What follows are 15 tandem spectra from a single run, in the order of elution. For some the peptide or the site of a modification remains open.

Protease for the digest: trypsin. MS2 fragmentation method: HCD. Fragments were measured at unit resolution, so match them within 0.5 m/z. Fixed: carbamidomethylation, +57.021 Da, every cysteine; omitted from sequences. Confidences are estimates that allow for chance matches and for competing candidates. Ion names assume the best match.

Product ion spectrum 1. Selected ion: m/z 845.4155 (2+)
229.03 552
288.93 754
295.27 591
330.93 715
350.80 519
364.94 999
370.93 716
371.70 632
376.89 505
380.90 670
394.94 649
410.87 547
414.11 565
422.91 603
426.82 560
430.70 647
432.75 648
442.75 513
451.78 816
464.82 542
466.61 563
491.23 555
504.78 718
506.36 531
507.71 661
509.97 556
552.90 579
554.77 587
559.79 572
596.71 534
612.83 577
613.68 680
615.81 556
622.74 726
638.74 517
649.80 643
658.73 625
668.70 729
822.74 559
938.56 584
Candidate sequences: unassigned

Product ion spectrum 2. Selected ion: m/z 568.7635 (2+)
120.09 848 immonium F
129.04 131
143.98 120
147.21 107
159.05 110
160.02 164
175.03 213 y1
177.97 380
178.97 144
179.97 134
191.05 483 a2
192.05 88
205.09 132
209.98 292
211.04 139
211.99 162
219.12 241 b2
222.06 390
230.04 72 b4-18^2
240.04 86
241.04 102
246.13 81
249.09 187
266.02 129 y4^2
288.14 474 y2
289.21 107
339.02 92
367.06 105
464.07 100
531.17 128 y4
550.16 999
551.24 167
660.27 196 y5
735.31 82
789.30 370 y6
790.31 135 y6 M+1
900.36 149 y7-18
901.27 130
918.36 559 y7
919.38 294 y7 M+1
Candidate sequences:
#1 AFEEEQDLR	0.95
Mods: none
Precursor mass error: -1.9 ppm
Bond coverage: 6 of 8
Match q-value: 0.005

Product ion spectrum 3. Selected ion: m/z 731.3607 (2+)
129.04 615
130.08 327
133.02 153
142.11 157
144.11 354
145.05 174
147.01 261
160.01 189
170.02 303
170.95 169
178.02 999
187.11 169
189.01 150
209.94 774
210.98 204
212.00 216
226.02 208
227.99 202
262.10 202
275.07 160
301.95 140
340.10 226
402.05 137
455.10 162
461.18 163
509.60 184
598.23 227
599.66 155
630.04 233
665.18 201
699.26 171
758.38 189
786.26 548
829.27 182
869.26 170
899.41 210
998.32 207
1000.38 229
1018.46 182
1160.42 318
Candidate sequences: no reliable match

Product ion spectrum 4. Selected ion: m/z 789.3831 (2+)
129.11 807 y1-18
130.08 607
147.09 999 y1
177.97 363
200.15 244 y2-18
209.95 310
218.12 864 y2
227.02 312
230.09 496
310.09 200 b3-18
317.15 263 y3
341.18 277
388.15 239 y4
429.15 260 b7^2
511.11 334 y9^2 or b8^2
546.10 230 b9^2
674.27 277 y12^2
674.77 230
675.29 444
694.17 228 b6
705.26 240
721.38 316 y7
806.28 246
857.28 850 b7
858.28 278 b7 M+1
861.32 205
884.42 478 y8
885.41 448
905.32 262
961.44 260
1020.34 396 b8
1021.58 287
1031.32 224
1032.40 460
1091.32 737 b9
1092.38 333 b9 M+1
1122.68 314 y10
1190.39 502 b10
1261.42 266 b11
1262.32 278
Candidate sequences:
#1 DDPQTHYYAVAVAK	0.99
Mods: none
Precursor mass error: -0.3 ppm
Bond coverage: 10 of 13
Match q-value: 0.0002

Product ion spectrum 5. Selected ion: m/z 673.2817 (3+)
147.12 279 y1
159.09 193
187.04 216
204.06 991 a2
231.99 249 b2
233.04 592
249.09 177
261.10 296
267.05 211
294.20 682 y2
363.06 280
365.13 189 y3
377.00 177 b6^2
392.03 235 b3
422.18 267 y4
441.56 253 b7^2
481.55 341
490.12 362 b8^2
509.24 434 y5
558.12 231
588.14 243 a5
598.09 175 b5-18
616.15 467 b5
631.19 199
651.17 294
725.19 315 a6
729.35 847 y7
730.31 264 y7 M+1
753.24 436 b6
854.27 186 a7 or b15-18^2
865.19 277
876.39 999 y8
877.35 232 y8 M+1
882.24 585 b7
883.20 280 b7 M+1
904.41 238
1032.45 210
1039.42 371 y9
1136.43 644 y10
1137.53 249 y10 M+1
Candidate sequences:
#1 CACSHHEPYFGYSGAFK	0.99
Mods: only the fixed ones
Precursor mass error: -0.7 ppm
Bond coverage: 13 of 16
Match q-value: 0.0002

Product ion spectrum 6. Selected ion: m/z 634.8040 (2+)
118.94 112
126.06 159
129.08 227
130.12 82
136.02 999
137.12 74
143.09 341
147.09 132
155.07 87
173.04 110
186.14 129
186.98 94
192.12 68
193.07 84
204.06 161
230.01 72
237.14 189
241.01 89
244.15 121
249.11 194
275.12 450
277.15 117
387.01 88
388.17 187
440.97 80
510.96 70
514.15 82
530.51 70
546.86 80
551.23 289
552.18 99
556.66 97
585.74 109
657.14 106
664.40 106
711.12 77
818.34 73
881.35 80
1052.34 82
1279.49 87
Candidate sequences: no confident match

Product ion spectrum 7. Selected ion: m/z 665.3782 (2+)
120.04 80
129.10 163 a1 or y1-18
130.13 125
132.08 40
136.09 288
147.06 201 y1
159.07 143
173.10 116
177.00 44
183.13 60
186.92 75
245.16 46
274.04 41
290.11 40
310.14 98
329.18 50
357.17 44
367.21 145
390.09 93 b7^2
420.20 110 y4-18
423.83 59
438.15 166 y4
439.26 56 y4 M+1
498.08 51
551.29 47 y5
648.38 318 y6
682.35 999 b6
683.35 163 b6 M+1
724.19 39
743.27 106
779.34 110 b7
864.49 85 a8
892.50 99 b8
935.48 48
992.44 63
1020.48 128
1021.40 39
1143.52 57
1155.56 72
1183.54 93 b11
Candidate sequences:
#1 RSRPGQPLHGPK	0.90
Mods: none
Precursor mass error: -0.5 ppm
Bond coverage: 4 of 11
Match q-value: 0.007

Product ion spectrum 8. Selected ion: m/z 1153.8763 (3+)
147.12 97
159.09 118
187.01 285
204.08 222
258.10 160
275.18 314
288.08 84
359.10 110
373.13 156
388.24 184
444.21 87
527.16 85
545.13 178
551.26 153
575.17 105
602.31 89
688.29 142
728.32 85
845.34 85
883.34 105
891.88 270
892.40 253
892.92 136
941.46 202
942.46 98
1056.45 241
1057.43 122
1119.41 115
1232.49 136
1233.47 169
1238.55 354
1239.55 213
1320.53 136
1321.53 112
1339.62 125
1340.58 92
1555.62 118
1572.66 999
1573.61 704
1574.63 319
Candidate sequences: no peptide assigned

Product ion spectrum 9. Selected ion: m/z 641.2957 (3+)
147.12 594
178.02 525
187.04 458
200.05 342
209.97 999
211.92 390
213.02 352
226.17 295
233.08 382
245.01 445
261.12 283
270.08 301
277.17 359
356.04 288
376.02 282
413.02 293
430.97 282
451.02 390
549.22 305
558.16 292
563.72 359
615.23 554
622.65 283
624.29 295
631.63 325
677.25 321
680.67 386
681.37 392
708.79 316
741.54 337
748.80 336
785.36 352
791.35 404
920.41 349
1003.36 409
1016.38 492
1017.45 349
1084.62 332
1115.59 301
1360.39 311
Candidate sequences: no confident match

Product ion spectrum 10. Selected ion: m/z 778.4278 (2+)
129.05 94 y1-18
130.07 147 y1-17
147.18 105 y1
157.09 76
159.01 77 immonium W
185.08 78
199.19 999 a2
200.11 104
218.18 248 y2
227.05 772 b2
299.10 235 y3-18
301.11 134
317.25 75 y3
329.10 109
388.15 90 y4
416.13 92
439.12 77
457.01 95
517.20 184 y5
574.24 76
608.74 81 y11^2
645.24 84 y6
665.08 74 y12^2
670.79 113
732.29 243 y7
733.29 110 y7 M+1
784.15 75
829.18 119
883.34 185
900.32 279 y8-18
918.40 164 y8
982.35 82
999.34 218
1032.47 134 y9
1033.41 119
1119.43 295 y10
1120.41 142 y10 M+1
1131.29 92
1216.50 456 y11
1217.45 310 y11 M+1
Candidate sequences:
#1 LLLPSNWSQEAVAK	0.99
Mods: none
Precursor mass error: +0.3 ppm
Bond coverage: 12 of 13
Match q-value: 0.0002

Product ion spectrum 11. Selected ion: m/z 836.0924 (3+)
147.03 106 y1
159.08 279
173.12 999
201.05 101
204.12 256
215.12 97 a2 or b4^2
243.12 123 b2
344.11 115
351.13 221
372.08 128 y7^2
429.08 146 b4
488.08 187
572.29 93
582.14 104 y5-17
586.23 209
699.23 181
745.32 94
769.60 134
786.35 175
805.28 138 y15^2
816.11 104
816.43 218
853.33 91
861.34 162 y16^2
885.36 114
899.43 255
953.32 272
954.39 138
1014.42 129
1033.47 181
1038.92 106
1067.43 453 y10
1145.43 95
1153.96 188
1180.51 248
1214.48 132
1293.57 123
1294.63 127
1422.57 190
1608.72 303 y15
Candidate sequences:
#1 ELVSEQVLEPVSERAPGSEPEPK	0.55
#2 ITVDEKSGQVSLEDTSANGTVINK isolated at M+1	0.20
Another sequence also explains some of the peaks.

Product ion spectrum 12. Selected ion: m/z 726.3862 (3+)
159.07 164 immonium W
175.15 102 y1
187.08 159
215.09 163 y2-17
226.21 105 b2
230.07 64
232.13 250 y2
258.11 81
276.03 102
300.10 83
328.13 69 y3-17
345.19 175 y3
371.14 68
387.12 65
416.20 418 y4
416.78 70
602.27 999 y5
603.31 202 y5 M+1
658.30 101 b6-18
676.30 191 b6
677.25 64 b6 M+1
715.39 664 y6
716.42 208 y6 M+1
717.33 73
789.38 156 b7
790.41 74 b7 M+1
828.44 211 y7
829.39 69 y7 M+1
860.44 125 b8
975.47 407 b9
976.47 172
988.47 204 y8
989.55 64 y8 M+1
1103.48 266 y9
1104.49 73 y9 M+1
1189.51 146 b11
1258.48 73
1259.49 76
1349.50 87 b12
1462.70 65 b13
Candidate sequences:
#1 KPTFTTIADVDCLLWAIGR	0.99
Mods: only the fixed ones
Precursor mass error: +0.8 ppm
Bond coverage: 14 of 18
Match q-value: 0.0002

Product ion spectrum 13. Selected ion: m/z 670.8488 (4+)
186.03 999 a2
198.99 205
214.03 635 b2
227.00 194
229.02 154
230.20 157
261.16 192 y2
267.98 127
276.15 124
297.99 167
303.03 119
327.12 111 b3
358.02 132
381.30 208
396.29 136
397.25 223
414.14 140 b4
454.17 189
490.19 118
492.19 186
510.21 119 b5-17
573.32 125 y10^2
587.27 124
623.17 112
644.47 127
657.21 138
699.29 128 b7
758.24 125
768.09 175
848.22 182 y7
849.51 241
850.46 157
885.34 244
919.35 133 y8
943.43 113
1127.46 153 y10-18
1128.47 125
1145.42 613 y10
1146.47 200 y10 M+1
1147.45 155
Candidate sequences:
#1 NVLSIATITFTQFVPEATEEEVNK	0.90
Mods: none
Precursor mass error: +0.7 ppm
Bond coverage: 8 of 23
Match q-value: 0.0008

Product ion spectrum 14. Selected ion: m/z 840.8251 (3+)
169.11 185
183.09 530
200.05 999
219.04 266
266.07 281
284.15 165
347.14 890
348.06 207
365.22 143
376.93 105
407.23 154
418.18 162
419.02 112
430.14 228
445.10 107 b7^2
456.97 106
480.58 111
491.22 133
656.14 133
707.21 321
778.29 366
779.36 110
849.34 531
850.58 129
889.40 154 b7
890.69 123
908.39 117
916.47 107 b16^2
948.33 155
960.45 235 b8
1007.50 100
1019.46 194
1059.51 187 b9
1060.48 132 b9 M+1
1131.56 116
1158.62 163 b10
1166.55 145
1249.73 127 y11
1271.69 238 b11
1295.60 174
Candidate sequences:
#1 FDRPFLIAVVLKDTQSIIFLGK	0.90
Mods: none
Precursor mass error: +0.8 ppm
Bond coverage: 6 of 21
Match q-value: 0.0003

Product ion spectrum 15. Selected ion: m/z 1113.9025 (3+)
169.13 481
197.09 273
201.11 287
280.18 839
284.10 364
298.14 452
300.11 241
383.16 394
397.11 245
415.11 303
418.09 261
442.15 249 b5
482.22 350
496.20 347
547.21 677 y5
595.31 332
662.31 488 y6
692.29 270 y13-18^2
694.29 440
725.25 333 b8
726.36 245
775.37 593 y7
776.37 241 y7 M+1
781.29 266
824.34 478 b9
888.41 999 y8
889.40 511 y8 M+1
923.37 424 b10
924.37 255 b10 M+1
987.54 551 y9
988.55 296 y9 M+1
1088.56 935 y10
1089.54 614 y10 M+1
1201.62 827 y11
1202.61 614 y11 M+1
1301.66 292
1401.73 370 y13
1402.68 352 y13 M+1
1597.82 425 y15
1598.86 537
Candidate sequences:
#1 AASPDPGEVVSSVCAADEPVTVLTVILDADLTK	0.90
Mods: only the fixed ones
Precursor mass error: +1.6 ppm
Bond coverage: 13 of 32
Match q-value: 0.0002